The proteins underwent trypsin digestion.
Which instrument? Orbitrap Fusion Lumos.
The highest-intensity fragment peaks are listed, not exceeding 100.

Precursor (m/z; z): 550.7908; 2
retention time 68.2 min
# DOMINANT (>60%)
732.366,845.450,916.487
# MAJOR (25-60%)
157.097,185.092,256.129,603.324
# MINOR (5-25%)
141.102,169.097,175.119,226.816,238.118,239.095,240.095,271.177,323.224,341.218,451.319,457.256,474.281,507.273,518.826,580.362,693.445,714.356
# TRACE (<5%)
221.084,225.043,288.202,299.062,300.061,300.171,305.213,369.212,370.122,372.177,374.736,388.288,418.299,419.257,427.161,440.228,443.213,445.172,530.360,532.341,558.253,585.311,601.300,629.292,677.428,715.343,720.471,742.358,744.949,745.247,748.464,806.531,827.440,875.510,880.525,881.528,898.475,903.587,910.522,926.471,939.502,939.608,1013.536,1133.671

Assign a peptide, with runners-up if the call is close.
SPAIEEWLR, 99%

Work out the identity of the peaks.
175.119 [y1 +R] | 288.202 [y2 +L] | 474.281 [y3 +W] | 603.324 [y4 +E] | 732.366 [y5 +E] | 845.450 [y6 +I] | 916.487 [y7 +A] | 1013.536 [y8 +P] | 507.273 [y8 2+] | 185.092 [b2 +SP] | 256.129 [b3 +A] | 369.212 [b4 +I] | 271.177 [y2-NH3] | 457.256 [y3-NH3] | 585.311 [y4-H2O] | 714.356 [y5-H2O] | 715.343 [y5-NH3] | 827.440 [y6-H2O] | 898.475 [y7-H2O] | 238.118 [b3-H2O] | 157.097 [a2] | 341.218 [a4] | 141.102 [internal PA-CO] | 169.097 [internal PA] | 300.171 [internal WL] | 372.177 [internal IEE] | 427.161 [internal EEW-H2O] | 443.213 [internal AIEE] | 445.172 [internal EEW] | 558.253 [internal IEEW]

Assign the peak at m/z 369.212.
Assignment for m/z 369.212: b4, i.e. the first 4 residues (SPAI), charge 1+.

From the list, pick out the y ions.
y1, y2, y3, y4, y5, y6, y7 and y8.